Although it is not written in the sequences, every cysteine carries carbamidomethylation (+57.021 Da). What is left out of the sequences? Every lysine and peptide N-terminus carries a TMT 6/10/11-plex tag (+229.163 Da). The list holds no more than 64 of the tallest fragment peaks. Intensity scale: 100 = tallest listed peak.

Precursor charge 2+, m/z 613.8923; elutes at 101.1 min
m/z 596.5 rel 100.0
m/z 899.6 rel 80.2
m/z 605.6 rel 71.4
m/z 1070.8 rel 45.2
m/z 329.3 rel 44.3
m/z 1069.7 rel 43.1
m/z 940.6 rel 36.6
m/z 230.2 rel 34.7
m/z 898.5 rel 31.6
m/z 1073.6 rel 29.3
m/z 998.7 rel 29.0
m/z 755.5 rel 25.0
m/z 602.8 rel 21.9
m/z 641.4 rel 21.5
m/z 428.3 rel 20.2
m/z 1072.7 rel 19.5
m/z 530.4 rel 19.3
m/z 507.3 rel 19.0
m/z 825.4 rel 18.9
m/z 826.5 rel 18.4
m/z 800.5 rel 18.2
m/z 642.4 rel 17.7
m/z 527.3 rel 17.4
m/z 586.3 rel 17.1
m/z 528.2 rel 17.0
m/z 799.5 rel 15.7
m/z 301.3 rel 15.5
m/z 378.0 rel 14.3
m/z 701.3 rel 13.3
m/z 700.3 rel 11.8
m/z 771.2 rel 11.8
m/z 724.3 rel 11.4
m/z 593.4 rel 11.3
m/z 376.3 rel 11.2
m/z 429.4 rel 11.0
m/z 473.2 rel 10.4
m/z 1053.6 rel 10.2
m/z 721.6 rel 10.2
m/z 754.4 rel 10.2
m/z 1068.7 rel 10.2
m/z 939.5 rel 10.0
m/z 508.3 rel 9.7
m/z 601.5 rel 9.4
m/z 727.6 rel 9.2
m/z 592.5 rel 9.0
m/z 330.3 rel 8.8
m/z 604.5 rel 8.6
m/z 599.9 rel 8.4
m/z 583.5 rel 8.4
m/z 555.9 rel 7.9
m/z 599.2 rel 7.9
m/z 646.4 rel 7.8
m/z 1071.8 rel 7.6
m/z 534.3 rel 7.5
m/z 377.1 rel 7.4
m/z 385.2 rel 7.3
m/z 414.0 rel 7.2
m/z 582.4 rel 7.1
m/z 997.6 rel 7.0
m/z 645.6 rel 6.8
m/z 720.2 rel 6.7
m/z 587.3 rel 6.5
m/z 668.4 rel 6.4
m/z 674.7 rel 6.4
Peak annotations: 329.3 [b1], 898.5 [y8], 641.4 [b4], 428.3 [b2], 825.4 [b6], 527.3 [b3], 586.3 [y5], 799.5 [y7], 301.3 [a1], 700.3 [y6], 473.2 [y4], 754.4 [b5], 939.5 [b7], 385.2 [y3-NH3], 587.3 [y5 iso1]
Top hit: VVVNLANIR, probability 99%
Mods: only the fixed ones
Theoretical neutral mass: 1225.7709 Da
Bond coverage: 7 of 8
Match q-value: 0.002
Stretches of unproven order: I8-R9

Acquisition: Sample source (organism): Paratrimastix pyriformis. Proteins were digested with trypsin. How were the spectra acquired? On Orbitrap Fusion, using CID. Fragments were measured at unit resolution, so match them within 0.5 m/z.